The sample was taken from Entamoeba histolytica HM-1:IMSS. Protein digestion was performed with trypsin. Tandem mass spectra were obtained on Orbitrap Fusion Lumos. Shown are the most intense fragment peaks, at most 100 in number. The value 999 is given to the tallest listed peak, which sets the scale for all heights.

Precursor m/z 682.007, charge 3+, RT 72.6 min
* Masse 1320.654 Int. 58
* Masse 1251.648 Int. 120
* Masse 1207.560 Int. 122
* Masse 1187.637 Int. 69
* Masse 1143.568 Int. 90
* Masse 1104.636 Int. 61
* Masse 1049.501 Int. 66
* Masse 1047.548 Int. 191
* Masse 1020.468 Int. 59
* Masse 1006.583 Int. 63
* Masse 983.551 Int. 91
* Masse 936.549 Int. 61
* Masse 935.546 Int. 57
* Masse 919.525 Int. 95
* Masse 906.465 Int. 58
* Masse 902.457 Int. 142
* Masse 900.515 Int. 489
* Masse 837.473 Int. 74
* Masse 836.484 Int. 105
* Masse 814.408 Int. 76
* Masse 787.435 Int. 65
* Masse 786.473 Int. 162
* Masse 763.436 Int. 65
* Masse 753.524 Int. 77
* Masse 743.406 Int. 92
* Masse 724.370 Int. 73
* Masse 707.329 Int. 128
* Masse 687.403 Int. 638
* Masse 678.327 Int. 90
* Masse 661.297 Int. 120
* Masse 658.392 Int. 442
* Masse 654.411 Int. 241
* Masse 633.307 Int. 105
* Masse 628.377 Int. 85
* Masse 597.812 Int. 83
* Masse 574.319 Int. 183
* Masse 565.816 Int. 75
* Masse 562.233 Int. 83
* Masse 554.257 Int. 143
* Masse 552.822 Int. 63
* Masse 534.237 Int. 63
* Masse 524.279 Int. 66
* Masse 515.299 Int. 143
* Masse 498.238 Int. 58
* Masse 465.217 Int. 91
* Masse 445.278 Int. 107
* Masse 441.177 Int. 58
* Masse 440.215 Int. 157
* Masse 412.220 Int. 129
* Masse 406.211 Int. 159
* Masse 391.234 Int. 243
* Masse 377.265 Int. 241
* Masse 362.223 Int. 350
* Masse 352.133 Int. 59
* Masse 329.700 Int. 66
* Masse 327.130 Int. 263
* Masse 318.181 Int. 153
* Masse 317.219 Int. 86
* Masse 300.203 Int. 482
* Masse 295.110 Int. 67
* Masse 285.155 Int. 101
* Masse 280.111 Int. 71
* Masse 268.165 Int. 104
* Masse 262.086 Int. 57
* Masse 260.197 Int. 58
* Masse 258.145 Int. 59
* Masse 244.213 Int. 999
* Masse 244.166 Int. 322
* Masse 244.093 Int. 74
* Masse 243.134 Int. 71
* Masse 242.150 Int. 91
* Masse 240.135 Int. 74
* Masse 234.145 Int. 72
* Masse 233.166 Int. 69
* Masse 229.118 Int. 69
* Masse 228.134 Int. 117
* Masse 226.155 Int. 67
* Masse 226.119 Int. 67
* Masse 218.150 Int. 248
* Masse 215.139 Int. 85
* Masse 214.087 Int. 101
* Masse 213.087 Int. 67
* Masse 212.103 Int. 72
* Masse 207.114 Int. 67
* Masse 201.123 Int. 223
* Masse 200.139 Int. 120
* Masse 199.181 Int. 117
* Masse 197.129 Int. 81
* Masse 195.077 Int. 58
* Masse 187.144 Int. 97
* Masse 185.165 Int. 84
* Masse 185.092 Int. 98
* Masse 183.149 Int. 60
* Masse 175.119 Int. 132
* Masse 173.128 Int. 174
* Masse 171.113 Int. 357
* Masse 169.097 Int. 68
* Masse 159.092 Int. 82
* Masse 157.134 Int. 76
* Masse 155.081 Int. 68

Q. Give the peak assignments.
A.
  244.166 y2 +PK
  391.234 y3 +F
  658.392 y6 +PGI
  329.700 y6^2
  787.435 y7 +E
  902.457 y8 +D
  1049.501 y9 +M[+15.9949]
  1207.560 y11 +GT
  1320.654 y12 +I
  171.113 b2 +GI
  285.155 b3 +N
  724.370 b7
  226.155 y2-H2O
  1143.568 y11-CH4SO
  707.329 b7-NH3

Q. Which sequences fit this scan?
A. GINPDNIIGTM[+15.9949]DEPGIFPK
Match confidence: near certain, 99%

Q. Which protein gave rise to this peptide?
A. Malic enzyme, putative (EHI_044970, A0A8U0WNY6), residues 398 to 416 (shared; other genes: 1).

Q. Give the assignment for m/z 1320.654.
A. The peak at m/z 1320.654 is assigned to y12, which represents the last 12 residues (IGTMDEPGIFPK), charge 1+.

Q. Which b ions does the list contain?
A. b2, b3 and b7.

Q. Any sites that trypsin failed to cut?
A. None.